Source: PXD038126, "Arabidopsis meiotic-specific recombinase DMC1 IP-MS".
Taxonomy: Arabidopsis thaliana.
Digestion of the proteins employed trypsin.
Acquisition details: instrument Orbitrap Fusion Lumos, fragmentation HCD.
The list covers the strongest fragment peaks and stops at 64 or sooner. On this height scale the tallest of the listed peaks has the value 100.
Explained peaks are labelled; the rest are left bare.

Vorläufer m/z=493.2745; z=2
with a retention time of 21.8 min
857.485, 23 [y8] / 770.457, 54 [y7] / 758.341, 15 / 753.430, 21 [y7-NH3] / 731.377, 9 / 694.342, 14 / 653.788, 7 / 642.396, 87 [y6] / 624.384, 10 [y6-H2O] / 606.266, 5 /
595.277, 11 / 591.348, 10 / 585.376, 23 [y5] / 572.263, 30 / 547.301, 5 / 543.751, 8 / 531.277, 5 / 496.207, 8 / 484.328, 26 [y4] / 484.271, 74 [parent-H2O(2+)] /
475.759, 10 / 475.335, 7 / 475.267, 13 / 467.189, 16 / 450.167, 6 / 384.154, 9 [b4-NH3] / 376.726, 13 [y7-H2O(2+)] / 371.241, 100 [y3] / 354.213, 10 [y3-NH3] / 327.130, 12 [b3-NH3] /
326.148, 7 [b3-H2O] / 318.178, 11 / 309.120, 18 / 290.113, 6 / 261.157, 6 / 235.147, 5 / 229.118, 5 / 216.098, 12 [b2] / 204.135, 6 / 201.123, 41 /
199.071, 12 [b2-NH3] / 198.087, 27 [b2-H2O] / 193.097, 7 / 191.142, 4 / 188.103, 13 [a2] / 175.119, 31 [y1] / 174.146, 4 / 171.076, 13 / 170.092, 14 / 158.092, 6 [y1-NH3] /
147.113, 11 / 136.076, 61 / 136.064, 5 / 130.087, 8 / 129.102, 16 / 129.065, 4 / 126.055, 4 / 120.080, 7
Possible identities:
1. QSQGTLPVR, probability 0.99
Modified residues: none
Elemental formula: C41H72N14O14
Theoretical neutral mass: 984.5352 Da
Precursor mass error: -0.8 ppm
Explained intensity: 57%
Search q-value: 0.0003
Neutral mass: 984.534 Da
Order not fixed by the main ion series: P7-V8